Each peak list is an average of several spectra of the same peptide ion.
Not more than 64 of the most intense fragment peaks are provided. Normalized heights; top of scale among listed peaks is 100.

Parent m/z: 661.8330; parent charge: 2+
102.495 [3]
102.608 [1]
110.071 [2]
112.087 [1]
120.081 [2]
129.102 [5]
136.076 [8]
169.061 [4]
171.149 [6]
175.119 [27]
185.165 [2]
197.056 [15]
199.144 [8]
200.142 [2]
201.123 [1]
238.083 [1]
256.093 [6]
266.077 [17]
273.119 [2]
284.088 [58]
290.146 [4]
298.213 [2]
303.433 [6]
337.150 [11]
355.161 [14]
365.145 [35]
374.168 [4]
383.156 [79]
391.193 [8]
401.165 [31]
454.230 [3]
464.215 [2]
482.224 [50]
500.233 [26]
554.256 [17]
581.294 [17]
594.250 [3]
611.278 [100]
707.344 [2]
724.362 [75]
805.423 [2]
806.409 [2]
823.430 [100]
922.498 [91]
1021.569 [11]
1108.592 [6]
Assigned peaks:
| m/z | ion |
|---|---|
| 112.087 | imm R-NH3 |
| 136.076 | imm Y |
| 171.149 | VV-CO internal |
| 175.119 | y1 |
| 197.056 | b2-H2O |
| 199.144 | VV internal |
| 273.119 | y2-NH3 |
| 284.088 | b3-H2O |
| 290.146 | y2 |
| 298.213 | VVV internal |
| 374.168 | y3-NH3 |
| 383.156 | b4-H2O |
| 391.193 | y3 |
| 401.165 | b4 |
| 482.224 | b5-H2O |
| 500.233 | b5 |
| 554.256 | y4 |
| 581.294 | b6-H2O |
| 594.250 | y5-NH3 |
| 611.278 | y5 |
| 724.362 | y6 |
| 805.423 | y7-H2O |
| 806.409 | y7-NH3 |
| 823.430 | y7 |
| 922.498 | y8 |
| 1021.569 | y9 |
| 1108.592 | y10 |
Best hit: [Acetyl]-DGSVVVLGYTDR
How sure: confident
Not ruled out: none
Modified residues: acetylation on the N-terminus | Matched intensity: 86% | Bond coverage: 10 of 11 | Protein match: Outer membrane protein A (ompA, P0A910) | Protein's organism: Escherichia coli | Order taken from the database: D1-G2

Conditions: Derived from Escherichia coli. Fragmentation type: HCD.